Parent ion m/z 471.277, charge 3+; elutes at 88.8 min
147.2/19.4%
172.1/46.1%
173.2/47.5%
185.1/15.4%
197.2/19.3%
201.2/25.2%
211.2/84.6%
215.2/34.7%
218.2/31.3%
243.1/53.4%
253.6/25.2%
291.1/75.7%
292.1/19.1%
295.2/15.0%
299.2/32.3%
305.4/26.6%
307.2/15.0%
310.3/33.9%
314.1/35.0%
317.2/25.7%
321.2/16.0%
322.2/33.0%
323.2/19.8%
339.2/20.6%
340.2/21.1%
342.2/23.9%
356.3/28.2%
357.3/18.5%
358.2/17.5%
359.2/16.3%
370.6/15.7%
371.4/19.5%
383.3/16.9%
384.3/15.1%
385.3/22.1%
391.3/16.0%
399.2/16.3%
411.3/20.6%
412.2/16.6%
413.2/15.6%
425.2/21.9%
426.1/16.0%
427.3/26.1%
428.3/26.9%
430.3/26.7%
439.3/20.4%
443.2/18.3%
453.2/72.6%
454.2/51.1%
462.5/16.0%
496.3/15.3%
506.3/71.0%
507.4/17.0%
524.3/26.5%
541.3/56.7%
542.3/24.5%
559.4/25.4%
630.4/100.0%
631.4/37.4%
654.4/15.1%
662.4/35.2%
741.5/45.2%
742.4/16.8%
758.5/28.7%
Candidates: {"LELANIQAELVAK": 0.99}
Mods: none
Elemental formula: C63H110N16O20
Theoretical neutral mass: 1410.8082 Da
Matched intensity: 32%
Bonds covered: 10 of 12
Neutral mass: 1410.809 Da
Stretches of unproven order: L1-E2, A4-N5
Ion assignments:
147.2: y1+
201.2: y2-NH3+
215.2: a2+
218.2: y2+
243.1: b2+
299.2: y3-H2O+
317.2: y3+
356.3: b3+
427.3: b4+ or b8++
430.3: y4+
524.3: b5-NH3+
541.3: b5+
559.4: y5+
630.4: y6+
631.4: y6+ 13C
654.4: b6+
758.5: y7+

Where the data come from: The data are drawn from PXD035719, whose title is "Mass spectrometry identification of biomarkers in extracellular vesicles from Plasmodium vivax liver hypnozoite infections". Sample details: material: plasma extracellular vesicles. Digestion: trypsin. MS/MS on Orbitrap Fusion Lumos, fragmentation by HCD. Fragment masses are of low resolution, good to about 0.5 m/z.